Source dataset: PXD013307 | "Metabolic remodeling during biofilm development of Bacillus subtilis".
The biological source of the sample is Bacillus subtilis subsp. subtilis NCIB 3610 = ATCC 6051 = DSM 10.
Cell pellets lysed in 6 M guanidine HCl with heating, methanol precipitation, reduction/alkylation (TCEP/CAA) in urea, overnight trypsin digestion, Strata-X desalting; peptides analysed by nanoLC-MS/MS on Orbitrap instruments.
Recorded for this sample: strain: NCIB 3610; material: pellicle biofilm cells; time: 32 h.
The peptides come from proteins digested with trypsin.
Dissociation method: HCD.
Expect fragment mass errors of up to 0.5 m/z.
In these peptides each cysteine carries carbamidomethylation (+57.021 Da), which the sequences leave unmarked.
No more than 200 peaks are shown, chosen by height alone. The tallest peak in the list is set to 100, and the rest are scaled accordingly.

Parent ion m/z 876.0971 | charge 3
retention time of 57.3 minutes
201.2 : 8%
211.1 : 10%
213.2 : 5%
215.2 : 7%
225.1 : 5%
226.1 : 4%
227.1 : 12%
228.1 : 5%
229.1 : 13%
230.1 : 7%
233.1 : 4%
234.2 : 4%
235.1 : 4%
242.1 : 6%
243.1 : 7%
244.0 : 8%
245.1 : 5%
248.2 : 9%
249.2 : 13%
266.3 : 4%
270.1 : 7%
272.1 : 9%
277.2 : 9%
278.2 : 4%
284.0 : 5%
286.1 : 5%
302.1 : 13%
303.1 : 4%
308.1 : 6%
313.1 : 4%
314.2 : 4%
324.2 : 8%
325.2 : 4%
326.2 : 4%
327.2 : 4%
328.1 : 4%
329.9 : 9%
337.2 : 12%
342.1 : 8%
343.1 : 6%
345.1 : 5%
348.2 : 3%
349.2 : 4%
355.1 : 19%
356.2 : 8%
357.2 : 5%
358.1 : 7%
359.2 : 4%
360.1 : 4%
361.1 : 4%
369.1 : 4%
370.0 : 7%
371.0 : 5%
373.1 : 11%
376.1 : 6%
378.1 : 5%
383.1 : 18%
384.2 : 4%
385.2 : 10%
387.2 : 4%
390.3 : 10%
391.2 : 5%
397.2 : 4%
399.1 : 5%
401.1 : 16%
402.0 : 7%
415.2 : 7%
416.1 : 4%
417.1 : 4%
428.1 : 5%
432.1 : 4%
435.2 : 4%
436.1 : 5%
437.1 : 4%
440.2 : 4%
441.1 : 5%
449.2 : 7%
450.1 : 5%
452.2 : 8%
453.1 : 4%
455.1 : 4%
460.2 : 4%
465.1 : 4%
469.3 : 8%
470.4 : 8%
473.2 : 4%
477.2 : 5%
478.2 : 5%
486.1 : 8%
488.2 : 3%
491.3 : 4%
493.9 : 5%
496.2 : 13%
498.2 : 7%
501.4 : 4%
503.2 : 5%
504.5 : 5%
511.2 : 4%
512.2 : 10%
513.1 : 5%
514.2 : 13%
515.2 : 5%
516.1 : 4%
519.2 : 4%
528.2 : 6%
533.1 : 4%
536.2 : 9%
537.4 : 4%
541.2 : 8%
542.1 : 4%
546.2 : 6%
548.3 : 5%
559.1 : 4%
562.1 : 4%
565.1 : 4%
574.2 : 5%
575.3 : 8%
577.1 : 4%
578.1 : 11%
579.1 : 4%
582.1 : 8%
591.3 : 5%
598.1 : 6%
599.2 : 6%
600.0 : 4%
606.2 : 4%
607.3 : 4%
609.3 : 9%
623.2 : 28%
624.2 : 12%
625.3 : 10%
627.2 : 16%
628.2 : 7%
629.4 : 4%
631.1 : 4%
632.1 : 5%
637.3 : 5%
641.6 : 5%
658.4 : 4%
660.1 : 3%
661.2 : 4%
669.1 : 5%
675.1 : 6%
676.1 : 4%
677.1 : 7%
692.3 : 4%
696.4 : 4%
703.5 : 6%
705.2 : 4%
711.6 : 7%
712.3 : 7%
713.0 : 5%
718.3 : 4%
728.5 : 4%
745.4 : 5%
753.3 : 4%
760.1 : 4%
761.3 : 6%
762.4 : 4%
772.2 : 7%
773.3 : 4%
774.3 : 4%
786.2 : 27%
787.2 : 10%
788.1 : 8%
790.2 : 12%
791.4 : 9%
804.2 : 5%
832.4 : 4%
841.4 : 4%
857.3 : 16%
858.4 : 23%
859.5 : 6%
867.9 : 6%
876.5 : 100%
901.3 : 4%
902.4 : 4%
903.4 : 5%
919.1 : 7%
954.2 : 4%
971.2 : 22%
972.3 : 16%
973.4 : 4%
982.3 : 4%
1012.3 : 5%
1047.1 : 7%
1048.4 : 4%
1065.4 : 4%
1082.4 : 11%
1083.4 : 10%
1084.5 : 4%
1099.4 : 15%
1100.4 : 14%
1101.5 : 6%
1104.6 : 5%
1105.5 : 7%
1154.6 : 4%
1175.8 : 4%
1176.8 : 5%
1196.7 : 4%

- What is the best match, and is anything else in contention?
  EDGVLIYIGDEPLLQNAYSCQTK [99%]

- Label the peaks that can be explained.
  y3: 376.1
y4: 536.2
y5: 623.2
y6: 786.2
y7: 857.3
y8: 971.2
y9: 1099.4
b3: 302.1
b4: 401.1
b5: 514.2
b6: 627.2
b7: 790.2
b8: 903.4
b3-H2O: 284.0
b4-H2O: 383.1
y8++ or a5: 486.1
b4-H2O isotope: 384.2
b5 isotope: 515.2
y5 isotope: 624.2
b6 isotope: 628.2
y6 isotope: 787.2
y8 isotope: 972.3

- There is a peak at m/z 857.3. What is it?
  m/z 857.3 is assigned as y7, that is, the last 7 residues (AYSCQTK), charge 1+.

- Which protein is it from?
  UDP-N-acetylmuramoyl-tripeptide--D-alanyl-D-alanine ligase (murF, P96613), residues 217 to 239.